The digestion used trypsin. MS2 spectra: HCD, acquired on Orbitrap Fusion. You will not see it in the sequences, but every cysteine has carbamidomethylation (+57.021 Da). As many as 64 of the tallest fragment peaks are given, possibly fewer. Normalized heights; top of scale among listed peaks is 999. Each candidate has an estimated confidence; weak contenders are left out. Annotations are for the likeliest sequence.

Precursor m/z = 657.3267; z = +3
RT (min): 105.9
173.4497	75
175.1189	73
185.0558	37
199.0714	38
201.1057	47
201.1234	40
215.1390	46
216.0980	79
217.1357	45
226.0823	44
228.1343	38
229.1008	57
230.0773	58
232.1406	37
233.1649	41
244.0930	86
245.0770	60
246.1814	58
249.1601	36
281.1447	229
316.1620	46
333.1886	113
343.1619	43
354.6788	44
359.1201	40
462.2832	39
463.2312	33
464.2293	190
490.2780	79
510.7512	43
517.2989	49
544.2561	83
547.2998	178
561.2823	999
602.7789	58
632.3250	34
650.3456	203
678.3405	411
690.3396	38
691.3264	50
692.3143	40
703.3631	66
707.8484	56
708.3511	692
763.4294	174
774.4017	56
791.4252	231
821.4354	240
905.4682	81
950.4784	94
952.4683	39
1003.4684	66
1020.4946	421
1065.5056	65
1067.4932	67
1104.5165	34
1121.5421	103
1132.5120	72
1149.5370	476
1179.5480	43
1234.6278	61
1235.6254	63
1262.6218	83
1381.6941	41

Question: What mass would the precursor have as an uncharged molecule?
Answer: Neutral mass = 3 × (m/z − 1.00728) = 1968.958 Da.

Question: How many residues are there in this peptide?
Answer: 17 amino acid residues.

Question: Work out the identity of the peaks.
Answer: 175.1189 (y1); 201.1057 (int PM-CO); 228.1343 (int LN); 229.1008 (int PM); 230.0773 (int ND); 232.1406 (y2); 245.0770 (int DE); 281.1447 (y5^2+); 316.1620 (y3-NH3); 333.1886 (y3); 343.1619 (int LND); 354.6788 (y6^2+); 359.1201 (int NDE); 462.2832 (a4); 464.2293 (y4); 490.2780 (b4); 510.7512 (b9^2+); 544.2561 (y5-NH3); 547.2998 (b5); 561.2823 (y5); 650.3456 (a6); 678.3405 (b6); 690.3396 (y6-H2O); 691.3264 (y6-NH3); 708.3511 (y6); 763.4294 (a7); 774.4017 (b7-NH3); 791.4252 (b7); 821.4354 (y7); 905.4682 (b8); 950.4784 (y8); 1003.4684 (b9-NH3); 1020.4946 (b9); 1065.5056 (y9); 1121.5421 (a10); 1132.5120 (b10-NH3); 1149.5370 (b10); 1179.5480 (y10); 1234.6278 (a11); 1235.6254 (a11 M+1); 1262.6218 (b11)

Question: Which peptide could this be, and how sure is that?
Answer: RGYLGMLNDEIFPMTGR
Match probability: 99%

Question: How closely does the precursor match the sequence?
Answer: Error +1.7 ppm vs. calculated m/z 657.3256.

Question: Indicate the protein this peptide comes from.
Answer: ATP-dependent 6-phosphofructokinase (pfkA, Q8RG98), residues 40 to 56.

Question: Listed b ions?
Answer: b4, b5, b6, b7, b8, b9, b10 and b11.